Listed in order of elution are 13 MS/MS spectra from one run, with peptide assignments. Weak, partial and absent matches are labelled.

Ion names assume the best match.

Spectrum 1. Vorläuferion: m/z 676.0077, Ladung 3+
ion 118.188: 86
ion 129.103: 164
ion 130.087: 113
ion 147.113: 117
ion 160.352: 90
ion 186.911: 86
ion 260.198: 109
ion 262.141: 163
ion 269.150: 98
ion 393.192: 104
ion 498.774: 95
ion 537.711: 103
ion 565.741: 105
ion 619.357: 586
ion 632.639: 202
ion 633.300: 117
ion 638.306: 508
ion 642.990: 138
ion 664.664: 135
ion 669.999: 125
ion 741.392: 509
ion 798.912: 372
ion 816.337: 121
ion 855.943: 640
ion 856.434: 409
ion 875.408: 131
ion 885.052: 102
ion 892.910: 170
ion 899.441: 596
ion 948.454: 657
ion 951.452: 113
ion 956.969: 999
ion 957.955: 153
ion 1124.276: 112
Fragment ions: 956.969 = y16++, 948.454 = y16-NH3++, 855.943 = y14++, 899.441 = y15++, 619.357 = y10++, 741.392 = y12++, 638.306 = y16+++, 798.912 = y13++, 129.103 = y1-H2O+, 875.408 = b15-NH3++, 669.999 = p-H2O+++, 147.113 = y1+, 130.087 = y1-NH3+, 260.198 = y2+
Candidate peptides:
1) LN(deam)SNDEDIHTANERRLK, probability 95%
Mods: deamidation on N2
Bond coverage: 8 of 16
From protein: Argininosuccinate lyase (ASL, P04424)

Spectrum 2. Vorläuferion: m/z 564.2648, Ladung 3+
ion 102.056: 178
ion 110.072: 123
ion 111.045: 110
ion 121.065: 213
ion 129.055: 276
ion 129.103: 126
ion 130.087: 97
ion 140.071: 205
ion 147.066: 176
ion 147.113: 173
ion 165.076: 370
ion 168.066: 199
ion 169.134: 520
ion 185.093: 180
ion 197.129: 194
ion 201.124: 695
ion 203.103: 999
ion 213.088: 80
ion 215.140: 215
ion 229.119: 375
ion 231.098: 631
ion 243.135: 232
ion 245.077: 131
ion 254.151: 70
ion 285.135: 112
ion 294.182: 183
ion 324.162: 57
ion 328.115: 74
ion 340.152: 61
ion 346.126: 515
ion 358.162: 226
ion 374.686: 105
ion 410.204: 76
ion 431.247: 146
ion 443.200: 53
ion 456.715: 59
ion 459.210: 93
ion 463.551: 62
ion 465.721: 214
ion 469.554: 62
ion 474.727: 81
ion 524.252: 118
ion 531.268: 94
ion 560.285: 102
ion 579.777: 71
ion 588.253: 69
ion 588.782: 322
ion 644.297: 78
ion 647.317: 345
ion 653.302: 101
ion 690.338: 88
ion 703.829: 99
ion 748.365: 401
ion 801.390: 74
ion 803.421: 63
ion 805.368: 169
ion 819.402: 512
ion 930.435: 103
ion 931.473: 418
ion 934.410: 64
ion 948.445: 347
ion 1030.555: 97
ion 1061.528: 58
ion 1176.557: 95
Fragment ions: 346.126 = internal-TED, 819.402 = y7+, 748.365 = y6+, 948.445 = y8+, 647.317 = y5+, 588.782 = y10++, 358.162 = internal-EDL, 465.721 = y8-H2O++, 294.182 = y2+, 185.093 = b3-NH3++, 102.056 = imm(E), 147.113 = y1+, 129.103 = y1-H2O+, 110.072 = imm(H), 374.686 = y6++, 930.435 = y8-H2O+, 560.285 = y4+, 653.302 = y11++, 703.829 = y12++, 130.087 = y1-NH3+, 1176.557 = y10+, 531.268 = y9++, 459.210 = internal-TEDL, 474.727 = y8++, 644.297 = y11-H2O++, 410.204 = y7++, 328.115 = internal-TED-H2O, 801.390 = y7-H2O+, 579.777 = y10-H2O++, 469.554 = y12+++, 340.152 = internal-EDL-H2O, 1061.528 = y9+, 324.162 = y5++
Candidate peptides:
1) (ac)-NKTEDLEATSEHFK, probability 90%
Mods: acetylation on the N-terminus
Bond coverage: 11 of 13
From protein: Vesicle-associated membrane protein 8 (VAMP8, Q9BV40)

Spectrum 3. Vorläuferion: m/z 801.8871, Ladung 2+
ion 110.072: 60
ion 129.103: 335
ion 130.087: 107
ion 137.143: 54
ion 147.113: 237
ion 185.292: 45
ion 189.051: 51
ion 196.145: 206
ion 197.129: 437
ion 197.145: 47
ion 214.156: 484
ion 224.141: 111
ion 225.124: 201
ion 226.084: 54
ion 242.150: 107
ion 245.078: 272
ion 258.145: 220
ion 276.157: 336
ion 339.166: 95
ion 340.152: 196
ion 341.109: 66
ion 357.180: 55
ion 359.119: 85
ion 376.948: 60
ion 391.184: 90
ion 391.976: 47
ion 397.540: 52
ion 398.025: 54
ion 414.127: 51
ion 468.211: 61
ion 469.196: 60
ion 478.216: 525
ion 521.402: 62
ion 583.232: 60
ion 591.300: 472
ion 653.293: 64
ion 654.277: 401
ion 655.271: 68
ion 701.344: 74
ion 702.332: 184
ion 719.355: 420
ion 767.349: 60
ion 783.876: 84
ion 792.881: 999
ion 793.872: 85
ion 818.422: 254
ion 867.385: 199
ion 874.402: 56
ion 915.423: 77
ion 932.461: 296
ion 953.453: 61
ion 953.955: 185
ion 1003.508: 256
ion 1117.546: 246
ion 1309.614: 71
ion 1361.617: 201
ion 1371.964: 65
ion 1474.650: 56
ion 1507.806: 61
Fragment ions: 792.881 = p-H2O++, 478.216 = y4+, 214.156 = a2+, 591.300 = y5+, 719.355 = y6+, 654.277 = b6-NH3+, 276.157 = y2+, 129.103 = y1-H2O+, 932.461 = y8+, 245.078 = internal-DE, 1003.508 = y9+, 818.422 = y7+, 1117.546 = y10+, 147.113 = y1+, 258.145 = y2-H2O+, 1361.617 = y12+, 225.124 = b2-NH3+, 867.385 = b8-NH3+, 340.152 = b3-NH3+, 702.332 = y6-NH3+, 224.141 = b2-H2O+, 242.150 = b2+, 130.087 = y1-NH3+, 339.166 = b3-H2O+, 391.184 = y3+, 359.119 = internal-DEN, 701.344 = y6-H2O+, 1309.614 = b12-H2O+, 341.109 = internal-DEN-H2O, 653.293 = b6-H2O+, 468.211 = b4-H2O+, 469.196 = b4-NH3+, 583.232 = b5-NH3+, 357.180 = b3+
Candidate peptides:
1) QLDENANVQLSDEK, probability 99%
Mods: none
Bond coverage: 12 of 13
From protein: Cytochrome P450 1A1 (CYP1A1, P04798)

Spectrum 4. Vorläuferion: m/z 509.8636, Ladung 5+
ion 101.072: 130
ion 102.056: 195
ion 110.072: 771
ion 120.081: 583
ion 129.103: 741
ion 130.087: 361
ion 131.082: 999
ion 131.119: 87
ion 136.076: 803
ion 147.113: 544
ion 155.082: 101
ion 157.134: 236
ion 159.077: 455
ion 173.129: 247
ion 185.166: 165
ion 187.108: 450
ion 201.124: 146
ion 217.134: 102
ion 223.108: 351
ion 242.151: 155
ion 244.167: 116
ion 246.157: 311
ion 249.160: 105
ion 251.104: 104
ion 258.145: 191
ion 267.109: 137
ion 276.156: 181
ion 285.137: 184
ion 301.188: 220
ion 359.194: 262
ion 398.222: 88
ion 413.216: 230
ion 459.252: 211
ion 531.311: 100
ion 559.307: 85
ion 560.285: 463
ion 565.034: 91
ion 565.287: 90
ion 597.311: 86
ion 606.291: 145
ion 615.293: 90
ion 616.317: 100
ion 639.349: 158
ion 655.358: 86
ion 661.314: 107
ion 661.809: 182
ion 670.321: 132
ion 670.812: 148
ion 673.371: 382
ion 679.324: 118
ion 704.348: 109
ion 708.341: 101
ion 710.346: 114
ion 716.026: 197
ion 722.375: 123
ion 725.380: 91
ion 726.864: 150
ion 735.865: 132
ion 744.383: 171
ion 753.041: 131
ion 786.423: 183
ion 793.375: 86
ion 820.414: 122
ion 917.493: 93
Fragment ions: 131.082 = a2+, 110.072 = imm(H), 129.103 = y1-H2O+, 120.081 = imm(F), 147.113 = y1+, 560.285 = y4+, 159.077 = b2+, 673.371 = y5+, 130.087 = y1-NH3+, 173.129 = internal-LS-CO, 413.216 = y3+, 459.252 = y7++, 716.026 = y18+++, 102.056 = imm(E), 258.145 = y2-H2O+, 285.137 = internal-FH, 786.423 = y13++, 276.156 = y2+, 242.151 = internal-IQ, 201.124 = internal-LS, 267.109 = internal-HE, 101.072 = imm(Q), 244.167 = a3+, 917.493 = y7+, 398.222 = internal-IFH, 655.358 = y5-H2O+
Candidate peptides:
1) SAIQANDHHPRNLSSPFIFHEK, probability 90%
Mods: none
Bond coverage: 9 of 21
From protein: Cationic amino acid transporter 2 (SLC7A2, P52569)

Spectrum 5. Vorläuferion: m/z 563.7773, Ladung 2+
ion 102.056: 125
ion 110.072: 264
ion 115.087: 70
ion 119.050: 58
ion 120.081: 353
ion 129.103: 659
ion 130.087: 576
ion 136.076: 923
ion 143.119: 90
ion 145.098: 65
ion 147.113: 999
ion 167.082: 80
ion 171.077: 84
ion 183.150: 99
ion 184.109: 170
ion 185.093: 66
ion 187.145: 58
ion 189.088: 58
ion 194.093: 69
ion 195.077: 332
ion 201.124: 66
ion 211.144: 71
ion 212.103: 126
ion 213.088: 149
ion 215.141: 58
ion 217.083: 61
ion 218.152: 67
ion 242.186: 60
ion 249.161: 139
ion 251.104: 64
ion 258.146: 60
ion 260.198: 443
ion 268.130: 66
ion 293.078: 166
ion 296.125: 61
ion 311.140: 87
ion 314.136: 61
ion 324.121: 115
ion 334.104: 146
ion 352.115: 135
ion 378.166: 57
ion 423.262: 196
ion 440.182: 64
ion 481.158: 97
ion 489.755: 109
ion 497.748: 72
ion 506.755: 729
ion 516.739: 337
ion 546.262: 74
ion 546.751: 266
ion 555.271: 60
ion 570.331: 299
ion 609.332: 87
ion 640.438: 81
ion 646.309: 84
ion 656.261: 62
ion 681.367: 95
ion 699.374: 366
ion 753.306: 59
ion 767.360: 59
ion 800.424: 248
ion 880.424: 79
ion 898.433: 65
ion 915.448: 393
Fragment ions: 147.113 = y1+, 136.076 = imm(Y), 506.755 = y8++, 129.103 = y1-H2O+, 130.087 = y1-NH3+, 260.198 = y2+, 915.448 = y7+, 699.374 = y5+, 120.081 = imm(F), 195.077 = b2-NH3+, 570.331 = y4+, 800.424 = y6+, 423.262 = y3+, 184.109 = a2+, 213.088 = internal-PN(deam), 212.103 = b2+, 102.056 = imm(E), 681.367 = y5-H2O+, 311.140 = internal-FY, 497.748 = y8-H2O++, 194.093 = b2-H2O+, 185.093 = internal-PN(deam)-CO, 440.182 = internal-EFY, 217.083 = internal-N(deam)T, 296.125 = internal-PN(deam)T-H2O, 314.136 = internal-PN(deam)T, 242.186 = y2-H2O+, 189.088 = internal-N(deam)T-CO, 378.166 = internal-TEF
Candidate peptides:
1) NPN(deam)TEFYLK, probability 99%
Mods: deamidation on N3
Bond coverage: 8 of 8

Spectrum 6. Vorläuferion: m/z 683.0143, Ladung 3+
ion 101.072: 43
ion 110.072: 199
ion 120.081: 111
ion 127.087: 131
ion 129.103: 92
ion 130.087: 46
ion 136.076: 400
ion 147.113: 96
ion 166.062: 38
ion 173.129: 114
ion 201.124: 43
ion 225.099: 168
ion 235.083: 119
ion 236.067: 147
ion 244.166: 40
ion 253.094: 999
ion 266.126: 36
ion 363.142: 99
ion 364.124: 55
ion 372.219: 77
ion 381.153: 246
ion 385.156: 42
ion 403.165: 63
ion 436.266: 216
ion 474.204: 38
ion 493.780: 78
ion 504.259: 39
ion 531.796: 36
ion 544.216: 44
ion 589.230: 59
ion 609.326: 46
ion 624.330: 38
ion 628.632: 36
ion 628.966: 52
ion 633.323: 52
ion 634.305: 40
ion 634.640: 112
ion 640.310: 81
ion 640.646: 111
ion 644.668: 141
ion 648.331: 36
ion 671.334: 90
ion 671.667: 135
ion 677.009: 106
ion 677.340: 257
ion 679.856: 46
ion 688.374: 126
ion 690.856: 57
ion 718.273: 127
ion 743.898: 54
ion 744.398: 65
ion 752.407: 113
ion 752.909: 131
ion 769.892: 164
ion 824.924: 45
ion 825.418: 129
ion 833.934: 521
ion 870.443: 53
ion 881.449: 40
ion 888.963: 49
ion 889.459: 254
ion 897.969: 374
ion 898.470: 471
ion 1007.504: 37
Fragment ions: 253.094 = b2+, 833.934 = y13++, 898.470 = y14++ isotope, 136.076 = imm(Y), 897.969 = y14++, 677.340 = p-NH3+++, 889.459 = y14-NH3++, 381.153 = b3+, 436.266 = y7++, 110.072 = imm(H), 225.099 = a2+, 644.668 = y15+++, 752.909 = y12++ isotope, 825.418 = y13-NH3++, 688.374 = y11++, 235.083 = b2-H2O+, 752.407 = y12++, 120.081 = imm(F), 677.009 = p-H2O+++, 363.142 = b3-H2O+, 147.113 = y1+, 129.103 = y1-H2O+, 493.780 = y8++, 744.398 = y12-NH3++ isotope, 364.124 = b3-NH3+, 743.898 = y12-NH3++, 888.963 = y14-H2O++, 130.087 = y1-NH3+, 544.216 = b4+, 101.072 = imm(Q), 266.126 = internal-HQ
Candidate peptides:
1) DHQYQFLEDAVRNQRK, probability 90%
Mods: none
Bond coverage: 8 of 15
From protein: Transcription intermediary factor 1-beta (TRIM28, Q13263)

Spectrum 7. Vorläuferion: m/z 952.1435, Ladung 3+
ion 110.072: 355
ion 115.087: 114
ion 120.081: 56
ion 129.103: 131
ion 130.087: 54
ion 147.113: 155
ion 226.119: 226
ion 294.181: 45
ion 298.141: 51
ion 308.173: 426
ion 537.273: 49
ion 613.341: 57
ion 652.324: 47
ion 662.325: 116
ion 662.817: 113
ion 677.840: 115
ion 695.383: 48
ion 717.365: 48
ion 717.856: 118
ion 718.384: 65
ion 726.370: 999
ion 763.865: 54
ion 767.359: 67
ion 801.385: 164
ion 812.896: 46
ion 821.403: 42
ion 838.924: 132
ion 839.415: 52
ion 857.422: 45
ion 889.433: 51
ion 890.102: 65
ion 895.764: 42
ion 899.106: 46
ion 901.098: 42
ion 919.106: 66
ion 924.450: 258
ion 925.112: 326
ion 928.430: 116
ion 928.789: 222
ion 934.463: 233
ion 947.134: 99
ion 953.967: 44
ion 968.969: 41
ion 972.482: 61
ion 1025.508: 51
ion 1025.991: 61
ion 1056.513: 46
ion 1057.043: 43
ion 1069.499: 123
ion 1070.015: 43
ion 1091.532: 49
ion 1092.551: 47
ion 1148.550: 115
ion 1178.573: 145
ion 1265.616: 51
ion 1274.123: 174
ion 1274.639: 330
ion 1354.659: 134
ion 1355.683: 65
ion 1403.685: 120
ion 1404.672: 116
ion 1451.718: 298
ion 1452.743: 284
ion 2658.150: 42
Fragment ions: 726.370 = y12++, 308.173 = b3+, 110.072 = imm(H), 1451.718 = y12+, 226.119 = internal-PQ, 1274.123 = y24++, 147.113 = y1+, 1178.573 = b13+, 1354.659 = y11+, 838.924 = y14++, 129.103 = y1-H2O+, 1403.685 = b15+, 717.856 = y12-NH3++, 677.840 = y11++, 718.384 = b7+, 120.081 = imm(F), 130.087 = y1-NH3+, 298.141 = internal-PEA, 1265.616 = y24-NH3++, 1025.508 = y19++, 537.273 = b12-H2O++, 1091.532 = b12+, 717.365 = y12-H2O++
Candidate peptides:
1) LGHPEALSAGTGSPQPPSFTYAQQREK, probability 90%
Mods: none
Bond coverage: 8 of 26
From protein: Zyxin (ZYX, Q15942)

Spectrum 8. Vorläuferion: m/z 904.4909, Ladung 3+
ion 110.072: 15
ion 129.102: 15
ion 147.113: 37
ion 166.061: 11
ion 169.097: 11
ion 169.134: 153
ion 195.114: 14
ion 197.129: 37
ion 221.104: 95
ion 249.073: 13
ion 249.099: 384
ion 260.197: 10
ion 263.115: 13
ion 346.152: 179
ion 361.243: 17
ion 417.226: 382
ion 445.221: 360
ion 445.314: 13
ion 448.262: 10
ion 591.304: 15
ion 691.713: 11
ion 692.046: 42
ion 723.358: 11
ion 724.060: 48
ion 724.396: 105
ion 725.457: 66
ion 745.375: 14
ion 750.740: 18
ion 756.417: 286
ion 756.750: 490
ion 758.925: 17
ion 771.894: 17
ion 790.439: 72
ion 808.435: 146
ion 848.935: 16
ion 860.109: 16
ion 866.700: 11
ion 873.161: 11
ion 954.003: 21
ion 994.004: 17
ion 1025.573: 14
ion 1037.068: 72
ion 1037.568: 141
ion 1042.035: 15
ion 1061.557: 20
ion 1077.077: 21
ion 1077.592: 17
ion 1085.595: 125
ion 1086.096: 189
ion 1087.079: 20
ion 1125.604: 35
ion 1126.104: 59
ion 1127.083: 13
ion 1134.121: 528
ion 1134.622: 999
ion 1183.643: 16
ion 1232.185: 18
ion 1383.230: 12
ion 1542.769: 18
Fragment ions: 1134.622 = y22++ isotope, 1134.121 = y22++, 249.099 = b2+, 417.226 = a4+, 445.221 = b4+, 1086.096 = y21++ isotope, 346.152 = b3+, 1037.568 = y20++ isotope, 1085.595 = y21++, 221.104 = a2+, 1037.068 = y20++, 725.457 = y7+, 1126.104 = y22-NH3++ isotope, 147.113 = y1+, 1125.604 = y22-NH3++, 1077.077 = y21-NH3++, 1232.185 = y24++, 361.243 = y3+, 994.004 = b19++, 1183.643 = y23++, 110.072 = imm(H), 129.102 = y1-H2O+, 260.197 = y2+
Candidate peptides:
1) (pyro)-QHPVPPPAQNQNQVRSPGAPGPLTLK, probability 90%
Mods: cyclisation to pyroglutamate on the N-terminus
Bond coverage: 9 of 25
From protein: Zyxin (ZYX, Q15942)

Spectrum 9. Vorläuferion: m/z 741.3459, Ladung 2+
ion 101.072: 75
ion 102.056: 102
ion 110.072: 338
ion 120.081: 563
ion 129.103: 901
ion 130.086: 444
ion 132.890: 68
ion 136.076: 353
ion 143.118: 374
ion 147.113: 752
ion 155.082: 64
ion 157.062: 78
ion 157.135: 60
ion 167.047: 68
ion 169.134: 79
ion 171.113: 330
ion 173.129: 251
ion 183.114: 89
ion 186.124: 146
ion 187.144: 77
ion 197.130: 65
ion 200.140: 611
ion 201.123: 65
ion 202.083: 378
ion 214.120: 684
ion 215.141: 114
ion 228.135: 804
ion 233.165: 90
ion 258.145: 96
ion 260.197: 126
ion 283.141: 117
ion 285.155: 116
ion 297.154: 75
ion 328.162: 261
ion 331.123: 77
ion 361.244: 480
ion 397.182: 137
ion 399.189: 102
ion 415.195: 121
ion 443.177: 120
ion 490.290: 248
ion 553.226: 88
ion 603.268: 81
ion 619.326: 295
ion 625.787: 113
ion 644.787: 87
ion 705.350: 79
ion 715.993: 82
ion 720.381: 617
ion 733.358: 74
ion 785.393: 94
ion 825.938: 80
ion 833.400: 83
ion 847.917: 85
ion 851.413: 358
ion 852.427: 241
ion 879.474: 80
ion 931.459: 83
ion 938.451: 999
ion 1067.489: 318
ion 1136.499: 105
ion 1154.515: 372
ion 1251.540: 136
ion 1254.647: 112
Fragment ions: 938.451 = y8+, 129.103 = y1-H2O+, 228.135 = internal-LN, 147.113 = y1+, 214.120 = b2+, 720.381 = y6+, 200.140 = internal-LN-CO, 361.244 = y3+, 130.086 = y1-NH3+, 202.083 = internal-NS, 1154.515 = y10+, 851.413 = y7+, 1067.489 = y9+, 619.326 = y5+, 328.162 = b3+, 490.290 = y4+, 186.124 = a2+, 397.182 = b4-H2O+, 1251.540 = y11-NH3+, 260.197 = y2+, 415.195 = b4+, 215.141 = internal-TL, 625.787 = y11-H2O++, 1136.499 = y10-H2O+, 102.056 = imm(E), 833.400 = y7-H2O+, 187.144 = internal-TL-CO, 331.123 = internal-NSE, 197.130 = internal-TL-H2O
Candidate peptides:
1) (carb)-GLNSESMTEETLK, probability 99%
Mods: carbamylation on the N-terminus
Bond coverage: 11 of 12
From protein: Carbamoyl-phosphate synthase [ammonia], mitochondrial (CPS1, P31327)

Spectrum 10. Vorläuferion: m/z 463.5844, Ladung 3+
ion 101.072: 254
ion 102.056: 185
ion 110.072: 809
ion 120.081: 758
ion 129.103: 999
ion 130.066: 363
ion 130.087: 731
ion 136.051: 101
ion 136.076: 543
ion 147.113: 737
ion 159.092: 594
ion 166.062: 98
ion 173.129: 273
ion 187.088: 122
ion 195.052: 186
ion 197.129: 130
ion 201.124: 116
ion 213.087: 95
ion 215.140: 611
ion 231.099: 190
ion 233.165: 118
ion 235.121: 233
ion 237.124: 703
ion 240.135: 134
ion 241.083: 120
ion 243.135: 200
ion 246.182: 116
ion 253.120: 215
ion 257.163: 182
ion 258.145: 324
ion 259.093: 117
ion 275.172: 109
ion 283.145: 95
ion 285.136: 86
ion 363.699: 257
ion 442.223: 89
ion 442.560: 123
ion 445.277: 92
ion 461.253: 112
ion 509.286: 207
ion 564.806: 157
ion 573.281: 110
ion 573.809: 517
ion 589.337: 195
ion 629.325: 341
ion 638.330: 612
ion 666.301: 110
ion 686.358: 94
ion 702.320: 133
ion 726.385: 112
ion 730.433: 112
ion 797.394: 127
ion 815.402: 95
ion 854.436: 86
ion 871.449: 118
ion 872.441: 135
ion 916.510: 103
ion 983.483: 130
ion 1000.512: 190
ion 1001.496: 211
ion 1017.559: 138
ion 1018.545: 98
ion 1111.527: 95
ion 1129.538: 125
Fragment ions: 129.103 = y1-H2O+, 147.113 = y1+, 130.087 = y1-NH3+, 638.330 = y9++, 215.140 = a2+, 159.092 = imm(W), 573.809 = y8++, 629.325 = y9-H2O++, 258.145 = y2-NH3+, 101.072 = imm(Q), 509.286 = y7++, 243.135 = b2+, 102.056 = imm(E), 257.163 = y2-H2O+, 564.806 = y8-H2O++, 1017.559 = y7+, 797.394 = b6-H2O+, 461.253 = y3+, 730.433 = y5+, 573.281 = internal-ETWR, 275.172 = y2+, 916.510 = y6+, 815.402 = b6+
Candidate peptides:
1) IEETWRLWQK, probability 99%
Mods: none
Bond coverage: 9 of 9

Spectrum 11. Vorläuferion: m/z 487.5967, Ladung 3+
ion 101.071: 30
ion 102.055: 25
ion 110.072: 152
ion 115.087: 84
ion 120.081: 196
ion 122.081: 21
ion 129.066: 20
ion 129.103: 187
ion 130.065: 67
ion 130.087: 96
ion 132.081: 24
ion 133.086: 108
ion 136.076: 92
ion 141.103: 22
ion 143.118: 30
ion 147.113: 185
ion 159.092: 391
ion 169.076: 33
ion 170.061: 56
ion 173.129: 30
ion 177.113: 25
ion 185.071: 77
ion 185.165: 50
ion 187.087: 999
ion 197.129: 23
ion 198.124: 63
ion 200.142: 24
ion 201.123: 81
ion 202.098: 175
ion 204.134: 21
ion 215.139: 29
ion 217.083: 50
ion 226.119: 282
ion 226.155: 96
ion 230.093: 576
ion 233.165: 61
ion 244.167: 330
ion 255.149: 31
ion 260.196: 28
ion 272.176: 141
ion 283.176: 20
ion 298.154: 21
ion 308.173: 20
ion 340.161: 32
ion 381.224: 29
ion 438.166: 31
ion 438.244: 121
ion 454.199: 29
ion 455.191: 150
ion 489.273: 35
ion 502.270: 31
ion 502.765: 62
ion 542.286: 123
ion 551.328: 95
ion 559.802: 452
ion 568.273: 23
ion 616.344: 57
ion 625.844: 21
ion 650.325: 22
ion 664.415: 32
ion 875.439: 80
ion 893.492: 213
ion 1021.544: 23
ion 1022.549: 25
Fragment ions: 230.093 = b1+, 559.802 = y10++, 159.092 = imm(W), 244.167 = y2+, 226.119 = internal-PQ, 893.492 = y8+, 129.103 = y1-H2O+, 147.113 = y1+, 202.098 = a1+, 110.072 = imm(H), 455.191 = internal-PQND, 438.244 = y4+, 130.087 = y1-NH3+, 226.155 = y2-H2O+, 551.328 = y5+, 198.124 = internal-PQ-CO, 502.765 = y9-NH3++, 616.344 = y11++, 664.415 = y6+, 340.161 = internal-PQN, 502.270 = y9-H2O++, 101.071 = imm(Q), 381.224 = y3+, 1022.549 = y9+ isotope, 1021.544 = y9+, 568.273 = internal-PQNDL, 308.173 = internal-LGH
Candidate peptides:
1) (carb)-WIPQNDLLGHPK, probability 65%
2) (carb)-WLPQNDLLGHPK, probability 30%
These differ only by I and L, which have the same mass.

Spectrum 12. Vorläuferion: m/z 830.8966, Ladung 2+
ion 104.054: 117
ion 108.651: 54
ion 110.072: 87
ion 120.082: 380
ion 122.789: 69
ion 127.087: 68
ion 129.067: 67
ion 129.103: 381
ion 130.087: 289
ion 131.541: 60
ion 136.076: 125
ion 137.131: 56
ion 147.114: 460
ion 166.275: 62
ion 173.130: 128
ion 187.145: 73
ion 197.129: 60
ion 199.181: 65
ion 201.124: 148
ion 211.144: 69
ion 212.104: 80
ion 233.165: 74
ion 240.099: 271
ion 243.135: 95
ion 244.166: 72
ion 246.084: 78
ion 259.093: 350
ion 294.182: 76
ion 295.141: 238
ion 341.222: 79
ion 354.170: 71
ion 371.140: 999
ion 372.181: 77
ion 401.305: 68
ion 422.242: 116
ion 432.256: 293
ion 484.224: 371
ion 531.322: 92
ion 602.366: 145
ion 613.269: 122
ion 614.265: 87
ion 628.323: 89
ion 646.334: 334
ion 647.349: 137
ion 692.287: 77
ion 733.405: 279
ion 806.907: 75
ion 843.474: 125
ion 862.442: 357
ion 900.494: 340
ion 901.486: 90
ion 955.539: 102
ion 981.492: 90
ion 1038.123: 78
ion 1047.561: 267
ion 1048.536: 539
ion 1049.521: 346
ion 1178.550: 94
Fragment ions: 371.140 = b3+, 1048.536 = y8+, 147.114 = y1+, 129.103 = y1-H2O+, 484.224 = b4+, 862.442 = y7+, 432.256 = y3+, 130.087 = y1-NH3+, 733.405 = y6+, 240.099 = b2+, 602.366 = y5+, 613.269 = b5+, 104.054 = imm(M), 243.135 = internal-LE, 531.322 = y4+, 212.104 = a2+
Candidate peptides:
1) (pyro)-QQMLEWEMAVREK, probability 99%
Mods: cyclisation to pyroglutamate on the N-terminus
Bond coverage: 10 of 12
From protein: Spectrin beta chain, non-erythrocytic 2 (SPTBN2, O15020)

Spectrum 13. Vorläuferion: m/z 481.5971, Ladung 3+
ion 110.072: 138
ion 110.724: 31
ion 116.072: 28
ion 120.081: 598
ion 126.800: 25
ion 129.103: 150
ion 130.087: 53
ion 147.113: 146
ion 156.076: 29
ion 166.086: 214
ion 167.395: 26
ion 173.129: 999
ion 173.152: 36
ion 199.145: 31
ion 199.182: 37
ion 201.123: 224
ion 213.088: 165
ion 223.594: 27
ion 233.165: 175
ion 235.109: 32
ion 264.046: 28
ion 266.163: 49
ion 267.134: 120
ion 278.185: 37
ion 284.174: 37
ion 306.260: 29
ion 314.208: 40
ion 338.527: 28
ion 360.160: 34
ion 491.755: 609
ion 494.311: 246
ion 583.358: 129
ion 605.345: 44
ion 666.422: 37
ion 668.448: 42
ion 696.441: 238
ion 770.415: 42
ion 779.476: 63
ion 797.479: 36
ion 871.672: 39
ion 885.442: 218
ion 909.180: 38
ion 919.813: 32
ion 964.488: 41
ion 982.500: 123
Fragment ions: 173.129 = a2+, 491.755 = y8++, 120.081 = imm(F), 494.311 = y4+, 201.123 = b2+, 885.442 = y7+, 213.088 = internal-PN(deam), 129.103 = y1-H2O+, 147.113 = y1+, 110.072 = imm(H), 982.500 = y8+, 130.087 = y1-NH3+, 266.163 = y2-H2O+, 605.345 = y5-H2O+, 770.415 = y6+, 964.488 = y8-H2O+, 314.208 = b3+, 284.174 = y2+
Candidate peptides:
1) SLIFPN(deam)FEPLHK, probability 99%
Mods: deamidation on N6
Bond coverage: 8 of 11
From protein: FERM, ARHGEF and pleckstrin domain-containing protein 1 (FARP1, Q9Y4F1)

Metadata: Sample organism: Homo sapiens. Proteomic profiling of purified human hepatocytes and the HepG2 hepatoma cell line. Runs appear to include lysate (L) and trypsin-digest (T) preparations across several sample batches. Proteins analysed by LC-MS/MS on a Q Exactive. Experimental condition: method: Q Exactive, LC-MS/MS. Digestion of the proteins employed trypsin. Fragmentation type: HCD.